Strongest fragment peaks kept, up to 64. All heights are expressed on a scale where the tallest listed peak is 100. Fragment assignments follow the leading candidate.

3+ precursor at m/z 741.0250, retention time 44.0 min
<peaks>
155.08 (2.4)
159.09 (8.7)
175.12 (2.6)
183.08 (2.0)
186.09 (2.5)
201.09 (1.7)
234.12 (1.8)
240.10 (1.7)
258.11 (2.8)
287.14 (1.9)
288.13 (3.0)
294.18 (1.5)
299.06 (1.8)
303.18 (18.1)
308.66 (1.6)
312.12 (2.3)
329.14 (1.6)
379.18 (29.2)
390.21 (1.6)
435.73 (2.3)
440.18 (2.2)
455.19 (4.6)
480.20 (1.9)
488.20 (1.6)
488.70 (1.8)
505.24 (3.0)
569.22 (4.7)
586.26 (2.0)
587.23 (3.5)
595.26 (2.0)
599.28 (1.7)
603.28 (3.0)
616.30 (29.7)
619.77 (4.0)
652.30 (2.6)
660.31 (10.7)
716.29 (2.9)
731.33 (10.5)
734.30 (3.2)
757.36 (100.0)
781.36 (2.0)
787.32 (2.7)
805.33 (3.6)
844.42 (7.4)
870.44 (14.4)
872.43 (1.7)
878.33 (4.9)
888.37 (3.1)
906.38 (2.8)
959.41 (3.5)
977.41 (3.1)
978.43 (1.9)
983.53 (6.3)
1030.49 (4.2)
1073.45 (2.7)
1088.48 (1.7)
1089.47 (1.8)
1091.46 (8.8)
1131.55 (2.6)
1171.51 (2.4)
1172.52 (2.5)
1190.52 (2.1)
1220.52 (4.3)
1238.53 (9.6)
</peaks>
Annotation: 175.12 y1+ | 303.18 y2+ | 603.28 y5+ | 660.31 y6+ | 757.36 y7+ | 379.18 y7++ | 870.44 y8+ | 435.73 y8++ | 983.53 y9+ | 201.09 b2+ | 587.23 b5+ | 734.30 b6+ | 805.33 b7+ | 906.38 b8+ | 977.41 b9+ | 1091.46 b10+ | 1238.53 b11+ | 586.26 y5-NH3+ | 183.08 b2-H2O+ | 312.12 b3-H2O+ | 440.18 b4-H2O+ | 569.22 b5-H2O+ | 716.29 b6-H2O+ | 787.32 b7-H2O+ | 888.37 b8-H2O+ | 959.41 b9-H2O+ | 1073.45 b10-H2O+ | 1220.52 b11-H2O+ | 155.08 internal PG | 186.09 internal AN | 240.10 internal EQ-H2O | 258.11 internal EQ | 287.14 internal TAN | 329.14 internal AEQ | 455.19 internal PGGQD
Rank 1: EAEQEFATANFLLPGGQDQR, 0.99
Modifications: none
Molecular formula: C96H145N27O34
Calculated monoisotopic mass: 2220.0447 Da
Source protein: ATP-citrate synthase (NEZAVI_LOCUS9410, A0A9P0HD35)
Residues: 426-445
Taxon: Nezara viridula
Observed mass: 2220.053 Da
Residues whose order the peaks leave open: E1-A2, E3-E5, G16-D18

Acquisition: The sample comes from Nezara viridula. Salivary glands from four mature females dissected, crushed and sonicated in extraction buffer; reduced, alkylated, cleaned up with a 2D Clean-Up Kit, digested in solution with trypsin; LC-MS/MS on Q Exactive Plus, positive ion mode. Digestion was done with trypsin. Data were collected on Q Exactive Plus.